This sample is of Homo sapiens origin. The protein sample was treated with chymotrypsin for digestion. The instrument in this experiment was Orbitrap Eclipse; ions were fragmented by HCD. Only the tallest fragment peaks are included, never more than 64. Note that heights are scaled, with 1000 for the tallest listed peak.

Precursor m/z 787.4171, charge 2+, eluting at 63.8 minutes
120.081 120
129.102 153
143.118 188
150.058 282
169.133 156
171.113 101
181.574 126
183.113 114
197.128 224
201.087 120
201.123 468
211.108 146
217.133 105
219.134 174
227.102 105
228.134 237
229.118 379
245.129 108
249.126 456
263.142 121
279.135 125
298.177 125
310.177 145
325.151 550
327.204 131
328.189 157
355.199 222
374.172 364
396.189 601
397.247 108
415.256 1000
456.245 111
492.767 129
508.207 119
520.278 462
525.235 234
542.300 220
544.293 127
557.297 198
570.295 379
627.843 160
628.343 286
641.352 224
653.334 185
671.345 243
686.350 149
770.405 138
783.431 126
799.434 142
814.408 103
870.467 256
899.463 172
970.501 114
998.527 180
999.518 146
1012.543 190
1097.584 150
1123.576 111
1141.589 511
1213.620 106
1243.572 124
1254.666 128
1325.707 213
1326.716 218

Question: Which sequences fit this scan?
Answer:
  EVVQSGGKNIELAVM, probability 0.99

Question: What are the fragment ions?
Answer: 150.06 (y1) | 201.12 (a2) | 211.11 (b2-H2O) | 229.12 (b2) | 249.13 (y2) | 310.18 (b3-H2O) | 327.20 (int. VVQ) | 328.19 (b3) | 456.25 (b4) | 627.84 (b12++) | 899.46 (b9) | 1012.54 (b10) | 1123.58 (b11-H2O) | 1141.59 (b11) | 1254.67 (b12) | 1325.71 (b13) | 1326.72 (b13 iso1)

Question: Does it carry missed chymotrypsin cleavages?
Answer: Missed cleavage count: 1; located after L12.

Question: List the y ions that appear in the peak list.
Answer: y1 and y2.

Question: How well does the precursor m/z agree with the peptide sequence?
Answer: Theoretical m/z 787.4163; mass error +1.0 ppm.